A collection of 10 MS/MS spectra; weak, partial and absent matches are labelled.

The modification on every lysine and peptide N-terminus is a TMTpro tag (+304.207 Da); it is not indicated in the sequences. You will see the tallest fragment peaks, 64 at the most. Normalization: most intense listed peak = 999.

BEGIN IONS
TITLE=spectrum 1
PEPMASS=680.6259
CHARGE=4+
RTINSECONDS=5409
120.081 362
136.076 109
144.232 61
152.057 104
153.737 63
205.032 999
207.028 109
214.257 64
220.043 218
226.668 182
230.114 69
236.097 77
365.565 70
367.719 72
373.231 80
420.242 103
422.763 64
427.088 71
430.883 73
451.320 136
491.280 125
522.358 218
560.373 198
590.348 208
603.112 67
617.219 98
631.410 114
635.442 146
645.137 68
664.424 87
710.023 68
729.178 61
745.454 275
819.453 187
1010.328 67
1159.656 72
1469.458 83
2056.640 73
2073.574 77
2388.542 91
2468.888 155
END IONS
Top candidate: N(deam)AVTQFVSSMSASADVLALAK [90%]
Ions assigned: 451.320 y1, 522.358 y2, 635.442 y3, 420.242 b1, 491.280 b2, 590.348 b3, 819.453 b5, 230.114 ASA internal, 120.081 F immonium

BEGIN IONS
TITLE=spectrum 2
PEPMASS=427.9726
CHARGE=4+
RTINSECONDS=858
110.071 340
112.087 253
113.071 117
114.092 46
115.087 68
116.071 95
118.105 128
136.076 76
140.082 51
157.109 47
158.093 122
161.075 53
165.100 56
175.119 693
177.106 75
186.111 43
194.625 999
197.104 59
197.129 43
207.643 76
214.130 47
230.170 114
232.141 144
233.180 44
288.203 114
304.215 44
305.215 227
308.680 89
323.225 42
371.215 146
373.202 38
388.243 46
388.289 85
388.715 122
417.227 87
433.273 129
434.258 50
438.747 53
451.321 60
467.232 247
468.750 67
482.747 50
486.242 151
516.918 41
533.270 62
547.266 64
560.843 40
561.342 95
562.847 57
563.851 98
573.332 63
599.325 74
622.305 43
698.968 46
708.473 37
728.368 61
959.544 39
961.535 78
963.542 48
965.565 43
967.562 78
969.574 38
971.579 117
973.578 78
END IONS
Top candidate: ERAN(deam)GMELDGRR [98%]
Ions assigned: 175.119 y1, 388.243 y3, 194.625 y3++, 308.680 y5++, 373.202 y6++, 467.232 y8++, 434.258 b1, 388.715 b4++, 417.227 b5++, 482.747 b6++, 547.266 b7++, 157.109 y1-H2O, 158.093 y1-NH3, 371.215 y3-NH3, 186.111 y3-NH3++, 486.242 y4-NH3, 599.325 y5-NH3, 728.368 y6-NH3, 573.332 b2-NH3, 214.130 GR internal, 112.087 R-NH3 immonium, 305.215 whole tag

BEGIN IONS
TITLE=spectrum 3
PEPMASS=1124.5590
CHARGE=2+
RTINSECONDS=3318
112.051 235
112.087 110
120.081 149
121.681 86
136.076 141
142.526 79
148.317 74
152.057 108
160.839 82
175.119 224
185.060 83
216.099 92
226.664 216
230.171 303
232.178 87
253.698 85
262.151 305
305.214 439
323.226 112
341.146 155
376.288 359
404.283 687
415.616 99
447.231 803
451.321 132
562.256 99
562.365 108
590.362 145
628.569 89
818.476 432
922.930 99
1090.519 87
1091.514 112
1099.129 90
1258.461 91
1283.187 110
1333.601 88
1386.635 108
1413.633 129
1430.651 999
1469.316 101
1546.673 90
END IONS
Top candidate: VWLDPNETNEIAN(deam)ANSR [98%]
Ions assigned: 175.119 y1, 262.151 y2, 447.231 y4, 562.256 y5, 1090.519 y10, 1333.601 y12, 1430.651 y13, 922.930 y16++, 404.283 b1, 590.362 b2, 818.476 b4, 1413.633 y13-NH3, 376.288 a1, 562.365 a2, 216.099 TN internal, 341.146 PNE internal, 112.087 R-NH3 immonium, 305.214 whole tag, 1091.514 y10 isotope

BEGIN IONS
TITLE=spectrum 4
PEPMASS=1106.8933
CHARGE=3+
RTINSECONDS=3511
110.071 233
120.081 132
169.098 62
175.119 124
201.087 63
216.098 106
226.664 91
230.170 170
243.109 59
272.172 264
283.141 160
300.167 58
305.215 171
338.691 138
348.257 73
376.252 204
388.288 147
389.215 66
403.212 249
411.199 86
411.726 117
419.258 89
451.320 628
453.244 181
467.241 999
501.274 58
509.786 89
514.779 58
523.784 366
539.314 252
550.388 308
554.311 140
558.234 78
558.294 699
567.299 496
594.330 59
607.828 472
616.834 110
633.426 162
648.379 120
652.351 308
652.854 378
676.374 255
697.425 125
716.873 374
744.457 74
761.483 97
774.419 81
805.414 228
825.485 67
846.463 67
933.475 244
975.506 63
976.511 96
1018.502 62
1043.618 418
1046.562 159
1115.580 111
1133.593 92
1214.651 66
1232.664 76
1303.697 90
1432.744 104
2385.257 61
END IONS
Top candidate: AYHEQLSVAEITNACFEPANQM(ox)VK at M+1 [65%]; AYHEQLSVAEITN(deam)ACFEPANQM(ox)VK [30%]
Ions assigned, taking the likeliest candidate: 451.320 y1, 550.388 y2, 697.425 y3, 825.485 y4, 554.311 y7++, 376.252 b1, 539.314 b2, 676.374 b3, 338.691 b3++, 805.414 b4, 403.212 b4++, 933.475 b5, 467.241 b5++, 1046.562 b6, 523.784 b6++, 1133.593 b7, 567.299 b7++, 1232.664 b8, 616.834 b8++, 1303.697 b9, 652.351 b9++, 1432.744 b10, 716.873 b10++, 633.426 y3-CH4SO, 761.483 y4-CH4SO, 1043.618 y7-CH4SO, 514.779 b6-H2O++, 1115.580 b7-H2O, 558.294 b7-H2O++, 1214.651 b8-H2O, 607.828 b8-H2O++, 348.257 a1, 648.379 a3, 169.098 PA internal, 201.087 AE internal, 216.098 TN internal, 243.109 NQ internal, 283.141 PAN internal, 411.199 PANQ internal, 558.234 YHEQ internal, 110.071 H immonium, 120.081 F immonium, 305.215 whole tag, 652.854 b9++ isotope

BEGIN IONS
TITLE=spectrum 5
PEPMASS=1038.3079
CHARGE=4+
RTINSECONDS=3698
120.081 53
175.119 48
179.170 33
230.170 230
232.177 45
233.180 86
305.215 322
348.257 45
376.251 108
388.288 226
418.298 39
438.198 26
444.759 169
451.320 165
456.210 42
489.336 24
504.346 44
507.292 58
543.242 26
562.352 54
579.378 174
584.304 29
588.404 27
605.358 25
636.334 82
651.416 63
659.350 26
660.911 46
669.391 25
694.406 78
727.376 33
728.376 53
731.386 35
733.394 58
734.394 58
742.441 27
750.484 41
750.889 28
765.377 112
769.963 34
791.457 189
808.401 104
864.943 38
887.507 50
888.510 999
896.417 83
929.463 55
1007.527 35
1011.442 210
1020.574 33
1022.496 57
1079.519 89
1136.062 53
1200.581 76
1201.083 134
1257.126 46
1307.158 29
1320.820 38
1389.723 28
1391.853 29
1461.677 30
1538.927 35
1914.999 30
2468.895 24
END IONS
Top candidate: AMEEMN(deam)GKDLEGENIEIVFAKPPDQK [99%]
Ions assigned: 451.320 y1, 579.378 y2, 694.406 y3, 791.457 y4, 888.510 y5, 444.759 y5++, 1320.820 y6, 660.911 y6++, 1391.853 y7, 1538.927 y8, 769.963 y8++, 376.251 b1, 507.292 b2, 636.334 b3, 765.377 b4, 896.417 b5, 1011.442 b6, 750.889 b8++, 808.401 b9++, 864.943 b10++, 929.463 b11++, 1022.496 b13++, 1079.519 b14++, 1136.062 b15++, 1200.581 b16++, 1257.126 b17++, 562.352 y2-NH3, 348.257 a1, 438.198 PPDQ internal, 504.346 AK internal, 605.358 N(deam)GK internal, 651.416 FAK internal, 742.441 KPPD internal, 750.484 VFAK internal, 120.081 F immonium, 305.215 whole tag, 1201.083 b16++ isotope

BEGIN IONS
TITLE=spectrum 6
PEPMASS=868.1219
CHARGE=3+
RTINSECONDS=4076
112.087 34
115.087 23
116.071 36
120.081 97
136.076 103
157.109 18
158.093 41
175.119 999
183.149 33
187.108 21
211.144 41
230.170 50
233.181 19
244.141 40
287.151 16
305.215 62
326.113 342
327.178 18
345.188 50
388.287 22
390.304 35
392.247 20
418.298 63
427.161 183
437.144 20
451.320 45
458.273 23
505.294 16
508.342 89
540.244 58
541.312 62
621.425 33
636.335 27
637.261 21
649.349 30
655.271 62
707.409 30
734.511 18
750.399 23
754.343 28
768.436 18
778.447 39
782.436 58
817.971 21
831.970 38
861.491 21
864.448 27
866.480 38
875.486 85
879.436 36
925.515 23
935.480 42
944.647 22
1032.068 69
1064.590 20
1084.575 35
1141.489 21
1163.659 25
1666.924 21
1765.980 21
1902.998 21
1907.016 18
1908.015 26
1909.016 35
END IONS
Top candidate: LTGMAFRVPTANVSVVDLTC(triox)R [90%]
Ions assigned: 175.119 y1, 326.113 y2, 427.161 y3, 540.244 y4, 655.271 y5, 754.343 y6, 418.298 b1, 707.409 b4, 778.447 b5, 925.515 b6, 541.312 b7++, 782.436 b12++, 831.970 b13++, 875.486 b14++, 1032.068 b17++, 157.109 y1-H2O, 158.093 y1-NH3, 637.261 y5-H2O, 1064.590 b7-NH3, 1163.659 b8-NH3, 866.480 b14-H2O++, 390.304 a1, 187.108 VS internal, 112.087 R-NH3 immonium, 120.081 F immonium, 305.215 whole tag

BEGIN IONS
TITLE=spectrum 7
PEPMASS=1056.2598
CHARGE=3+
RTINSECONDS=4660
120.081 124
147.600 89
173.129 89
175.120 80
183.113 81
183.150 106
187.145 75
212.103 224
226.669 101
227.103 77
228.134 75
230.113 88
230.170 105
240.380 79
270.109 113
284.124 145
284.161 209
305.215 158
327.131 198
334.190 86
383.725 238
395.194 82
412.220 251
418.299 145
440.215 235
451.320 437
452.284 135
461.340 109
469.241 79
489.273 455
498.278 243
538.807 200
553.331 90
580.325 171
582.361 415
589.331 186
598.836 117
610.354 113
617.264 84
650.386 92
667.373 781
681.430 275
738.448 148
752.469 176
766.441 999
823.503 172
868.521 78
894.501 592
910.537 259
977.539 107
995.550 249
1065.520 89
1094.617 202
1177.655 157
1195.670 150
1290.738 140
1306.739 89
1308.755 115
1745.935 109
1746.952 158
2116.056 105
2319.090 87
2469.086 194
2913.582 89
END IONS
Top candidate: FTGGVQTVTLIPGDGIGPEISAAVMK [99%]
Ions assigned: 451.320 y1, 582.361 y2, 681.430 y3, 752.469 y4, 823.503 y5, 910.537 y6, 1306.739 y10, 1745.935 y15, 452.284 b1, 553.331 b2, 610.354 b3, 667.373 b4, 766.441 b5, 894.501 b6, 995.550 b7, 1094.617 b8, 1195.670 b9, 1308.755 b10, 977.539 b7-H2O, 1177.655 b9-H2O, 1290.738 b10-H2O, 738.448 a5, 212.103 QT-H2O internal, 227.103 PE internal, 228.134 VQ internal, 230.113 QT internal, 270.109 PGD internal, 284.124 GPE internal, 327.131 PGDG internal, 440.215 PGDGI internal, 120.081 F immonium, 305.215 whole tag, 1746.952 y15 isotope

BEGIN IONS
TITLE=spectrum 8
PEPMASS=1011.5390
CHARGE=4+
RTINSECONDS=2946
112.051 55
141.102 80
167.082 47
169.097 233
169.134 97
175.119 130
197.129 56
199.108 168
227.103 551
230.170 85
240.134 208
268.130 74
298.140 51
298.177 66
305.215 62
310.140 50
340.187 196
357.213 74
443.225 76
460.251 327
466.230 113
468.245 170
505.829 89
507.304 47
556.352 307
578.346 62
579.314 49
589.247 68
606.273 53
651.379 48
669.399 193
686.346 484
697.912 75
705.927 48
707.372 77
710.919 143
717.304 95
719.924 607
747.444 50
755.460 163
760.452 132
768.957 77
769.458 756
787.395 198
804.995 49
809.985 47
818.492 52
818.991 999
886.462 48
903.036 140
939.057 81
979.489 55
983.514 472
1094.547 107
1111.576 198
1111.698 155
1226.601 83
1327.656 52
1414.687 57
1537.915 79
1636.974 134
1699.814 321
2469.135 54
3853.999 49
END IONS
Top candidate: SSVKTPETVVPAAPELQPSTSTDQPVTPEPTSR at M+1 [90%]; SSVKTPETVVPAAPELQ(deam)PSTSTDQPVTPEPTSR [10%]
Ions assigned, taking the likeliest candidate: 175.119 y1, 460.251 y4, 686.346 y6, 787.395 y7, 886.462 y8, 983.514 y9, 1111.576 y10, 1226.601 y11, 1327.656 y12, 1414.687 y13, 1699.814 y16, 578.346 b3, 505.829 b4++, 1111.698 b5, 556.352 b5++, 669.399 b7++, 719.924 b8++, 1537.915 b9, 769.458 b9++, 1636.974 b10, 818.991 b10++, 903.036 b12++, 443.225 y4-NH3, 1094.547 y10-NH3, 710.919 b8-H2O++, 760.452 b9-H2O++, 809.985 b10-H2O++, 141.102 PA-CO internal, 169.097 PA internal, 169.134 VP-CO internal, 197.129 VP internal, 199.108 TP internal, 227.103 PE internal, 240.134 PAA internal, 298.140 APE internal, 298.177 PVT internal, 340.187 PEL internal, 466.230 PAAPE internal, 468.245 PELQ internal, 579.314 PAAPEL internal, 589.247 PSTSTD internal, 305.215 whole tag

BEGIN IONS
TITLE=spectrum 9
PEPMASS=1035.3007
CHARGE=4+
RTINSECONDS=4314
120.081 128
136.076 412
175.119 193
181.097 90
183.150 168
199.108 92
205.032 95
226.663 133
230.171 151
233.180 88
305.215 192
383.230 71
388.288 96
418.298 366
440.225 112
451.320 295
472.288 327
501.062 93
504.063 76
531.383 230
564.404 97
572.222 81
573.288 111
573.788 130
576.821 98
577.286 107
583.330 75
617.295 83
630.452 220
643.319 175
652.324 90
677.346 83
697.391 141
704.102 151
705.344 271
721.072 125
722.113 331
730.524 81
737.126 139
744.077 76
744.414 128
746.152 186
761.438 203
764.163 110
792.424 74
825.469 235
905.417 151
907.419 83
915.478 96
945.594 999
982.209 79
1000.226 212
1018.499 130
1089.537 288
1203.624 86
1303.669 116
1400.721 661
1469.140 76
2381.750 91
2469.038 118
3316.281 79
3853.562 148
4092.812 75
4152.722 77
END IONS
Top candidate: LLVVTDPRADHQPLTEASYVNLPTIALCNTDSPLR at M+1 [65%]; LLVVTDPRADHQPLTEASYVN(deam)LPTIALCNTDSPLR [20%]
Ions assigned, taking the likeliest candidate: 175.119 y1, 472.288 y4, 905.417 y8, 1018.499 y9, 1089.537 y10, 1303.669 y12, 1400.721 y13, 418.298 b1, 531.383 b2, 630.452 b3, 945.594 b6, 761.438 b11++, 825.469 b12++, 697.391 b16+++, 721.072 b17+++, 181.097 PT-H2O internal, 199.108 PT internal, 383.230 PTIA internal, 440.225 DPRA internal, 577.286 PRADH internal, 705.344 PRADHQ internal, 136.076 Y immonium, 305.215 whole tag

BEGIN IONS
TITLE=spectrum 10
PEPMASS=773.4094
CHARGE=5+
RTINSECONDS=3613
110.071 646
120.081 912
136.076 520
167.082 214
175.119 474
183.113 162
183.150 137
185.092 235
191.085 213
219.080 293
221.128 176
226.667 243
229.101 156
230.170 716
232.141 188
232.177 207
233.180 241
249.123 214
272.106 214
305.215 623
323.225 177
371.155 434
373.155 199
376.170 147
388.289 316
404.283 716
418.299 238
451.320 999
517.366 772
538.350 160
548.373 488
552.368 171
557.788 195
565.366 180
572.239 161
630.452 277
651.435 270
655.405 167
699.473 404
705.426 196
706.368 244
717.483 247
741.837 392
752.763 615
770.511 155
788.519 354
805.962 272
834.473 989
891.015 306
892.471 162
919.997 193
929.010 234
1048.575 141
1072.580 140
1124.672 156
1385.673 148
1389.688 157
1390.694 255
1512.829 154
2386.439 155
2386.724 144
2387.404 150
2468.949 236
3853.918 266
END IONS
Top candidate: VIISAPSADAPM(ox)FVMGVNHEKYDN(deam)SLK [40%]; VIISAPSADAPM(ox)FVMGVN(deam)HEKYDNSLK [35%]; VIISAPSADAPMFVM(ox)GVN(deam)HEKYDNSLK [10%]; something unlisted [15%]
Ions assigned, taking the likeliest candidate: 451.320 y1, 651.435 y3, 929.010 y10++, 404.283 b1, 517.366 b2, 630.452 b3, 717.483 b4, 788.519 b5, 919.997 y10-H2O++, 699.473 b4-H2O, 770.511 b5-H2O, 371.155 PSAD internal, 110.071 H immonium, 120.081 F immonium, 136.076 Y immonium, 305.215 whole tag

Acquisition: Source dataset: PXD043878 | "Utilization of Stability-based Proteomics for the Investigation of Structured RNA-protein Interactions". The sample is from Homo sapiens. Recorded for this sample: strain: LNCaP; material: nuclear lysate. The peptides result from digestion with trypsin. Which instrument and fragmentation? Orbitrap Exploris 480 and HCD.